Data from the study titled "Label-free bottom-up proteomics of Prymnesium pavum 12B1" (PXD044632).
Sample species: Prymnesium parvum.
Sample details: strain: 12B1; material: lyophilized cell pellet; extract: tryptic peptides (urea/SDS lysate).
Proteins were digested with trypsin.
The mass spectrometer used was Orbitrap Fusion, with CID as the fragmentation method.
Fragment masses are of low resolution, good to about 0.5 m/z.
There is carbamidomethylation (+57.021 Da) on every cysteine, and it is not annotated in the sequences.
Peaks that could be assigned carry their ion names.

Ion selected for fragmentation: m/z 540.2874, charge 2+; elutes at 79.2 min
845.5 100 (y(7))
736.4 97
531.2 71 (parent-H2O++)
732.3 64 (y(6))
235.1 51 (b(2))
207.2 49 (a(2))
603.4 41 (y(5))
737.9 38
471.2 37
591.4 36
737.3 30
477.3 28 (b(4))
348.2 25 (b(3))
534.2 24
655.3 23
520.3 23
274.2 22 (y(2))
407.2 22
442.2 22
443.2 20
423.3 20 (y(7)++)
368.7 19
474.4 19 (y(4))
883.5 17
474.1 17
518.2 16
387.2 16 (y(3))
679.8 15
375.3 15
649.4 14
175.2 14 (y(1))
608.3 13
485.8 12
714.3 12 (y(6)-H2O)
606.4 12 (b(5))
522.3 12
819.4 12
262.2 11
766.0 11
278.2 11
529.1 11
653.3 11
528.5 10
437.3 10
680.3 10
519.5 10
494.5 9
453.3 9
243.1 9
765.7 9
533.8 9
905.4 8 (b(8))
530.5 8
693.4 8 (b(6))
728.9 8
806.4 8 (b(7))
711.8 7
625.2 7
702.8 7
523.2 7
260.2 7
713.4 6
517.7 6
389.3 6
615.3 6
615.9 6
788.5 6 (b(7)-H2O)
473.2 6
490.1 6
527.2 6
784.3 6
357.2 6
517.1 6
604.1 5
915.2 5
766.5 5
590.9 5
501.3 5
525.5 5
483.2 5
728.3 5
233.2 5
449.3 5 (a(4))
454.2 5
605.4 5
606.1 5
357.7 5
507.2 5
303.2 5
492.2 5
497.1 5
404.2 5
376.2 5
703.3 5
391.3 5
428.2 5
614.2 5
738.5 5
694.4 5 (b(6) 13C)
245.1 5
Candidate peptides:
1. SFLEESIVR (prob. 99%)
Modified residues: none
Elemental formula: C48H78N12O16
Calculated monoisotopic mass: 1078.5659 Da
Intensity explained: 39%
Cleavages seen: 7 of 8
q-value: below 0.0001
Protein match: Deoxyribodipyrimidine photo-lyase (AB1Y20_000031, A0AB34K582)
Position in protein: 302-310
Taxon: Prymnesium parvum